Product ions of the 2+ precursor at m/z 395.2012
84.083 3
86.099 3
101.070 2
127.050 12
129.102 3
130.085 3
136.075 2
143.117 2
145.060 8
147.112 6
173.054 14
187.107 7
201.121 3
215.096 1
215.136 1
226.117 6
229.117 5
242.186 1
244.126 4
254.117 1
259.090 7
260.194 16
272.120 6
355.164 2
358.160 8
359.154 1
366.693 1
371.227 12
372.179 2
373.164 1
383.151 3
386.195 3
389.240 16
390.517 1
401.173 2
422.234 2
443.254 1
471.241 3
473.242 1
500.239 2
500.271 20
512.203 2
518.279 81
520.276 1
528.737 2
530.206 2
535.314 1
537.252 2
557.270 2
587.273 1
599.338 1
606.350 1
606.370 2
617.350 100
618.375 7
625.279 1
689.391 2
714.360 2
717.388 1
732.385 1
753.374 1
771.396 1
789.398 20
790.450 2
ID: GDVEELK (prob. 99%)
Modifications: none | Molecular formula: C33H56N8O14 | Calculated monoisotopic mass: 788.3916 Da | Mass error: -4.7 ppm | Share of listed intensity explained: 83% | Bond coverage: 6 of 6 | Order not fixed by the main ion series: none
What each peak is: {"147.112": "y1", "260.194": "y2", "389.240": "y3", "518.279": "y4", "617.350": "y5", "732.385": "y6", "366.693": "y6^2+", "173.054": "b2", "272.120": "b3", "401.173": "b4", "530.206": "b5", "129.102": "y1-18", "130.085": "y1-17", "242.186": "y2-18", "371.227": "y3-18", "500.271": "y4-18", "599.338": "y5-18", "714.360": "y6-18", "254.117": "b3-18", "383.151": "b4-18", "512.203": "b5-18", "625.279": "b6-18", "145.060": "a2", "244.126": "a3", "386.195": "p-18^2+", "789.398": "p", "201.121": "internal VE-28", "229.117": "internal VE", "259.090": "internal EE", "358.160": "internal VEE", "471.241": "internal VEEL", "86.099": "imm. L/I"}

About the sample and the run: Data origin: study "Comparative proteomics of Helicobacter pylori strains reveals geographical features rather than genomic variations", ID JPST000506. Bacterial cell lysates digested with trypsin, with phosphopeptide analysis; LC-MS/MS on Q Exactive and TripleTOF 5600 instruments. Sample conditions: organism: Helicobacter pylori. The digest was prepared with trypsin.